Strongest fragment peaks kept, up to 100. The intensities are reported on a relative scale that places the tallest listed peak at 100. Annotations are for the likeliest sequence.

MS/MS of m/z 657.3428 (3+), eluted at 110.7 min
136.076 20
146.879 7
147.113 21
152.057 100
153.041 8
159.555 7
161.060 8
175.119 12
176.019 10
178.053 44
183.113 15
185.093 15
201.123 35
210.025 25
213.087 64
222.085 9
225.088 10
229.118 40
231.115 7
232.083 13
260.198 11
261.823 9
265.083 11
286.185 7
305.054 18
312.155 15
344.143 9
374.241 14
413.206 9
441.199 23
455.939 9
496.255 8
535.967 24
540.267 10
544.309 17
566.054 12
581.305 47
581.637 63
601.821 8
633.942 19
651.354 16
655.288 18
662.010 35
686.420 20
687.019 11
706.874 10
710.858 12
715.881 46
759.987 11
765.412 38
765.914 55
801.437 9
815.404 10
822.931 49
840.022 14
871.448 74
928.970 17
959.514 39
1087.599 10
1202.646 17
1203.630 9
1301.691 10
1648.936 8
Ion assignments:
- y1, 147.113
- y2, 260.198
- y3, 374.241
- y6, 686.420
- y7, 801.437
- y9, 959.514
- y10, 1087.599
- y10++, 544.309
- y11, 1202.646
- y11++, 601.821
- y12, 1301.691
- y12++, 651.354
- y13++, 715.881
- y14++, 765.412
- y15++, 822.931
- y16++, 871.448
- y16+++, 581.305
- y17++, 928.970
- b2, 229.118
- b4, 441.199
- b5, 540.267
- y13-H2O++, 706.874
- a2, 201.123
- a4, 413.206
- int PDV, 312.155
- int DVE, 344.143
- y16+++ isotope, 581.637
- y14++ isotope, 765.914
Call: IDPDVEVDKGTDALQNLK, 0.99
Mods: none; Molecular formula: C84H140N22O32; Precursor error: +3.1 ppm; Cleavages seen: 14 of 17; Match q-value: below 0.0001; Residues whose order the peaks leave open: G10-T11, A13-Q15

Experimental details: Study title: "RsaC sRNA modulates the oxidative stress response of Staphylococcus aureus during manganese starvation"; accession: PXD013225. This sample is of Staphylococcus aureus origin. Conditions of this sample: material: cytoplasmic proteins; method: label-free nanoLC-MS/MS. Digestion was done with trypsin.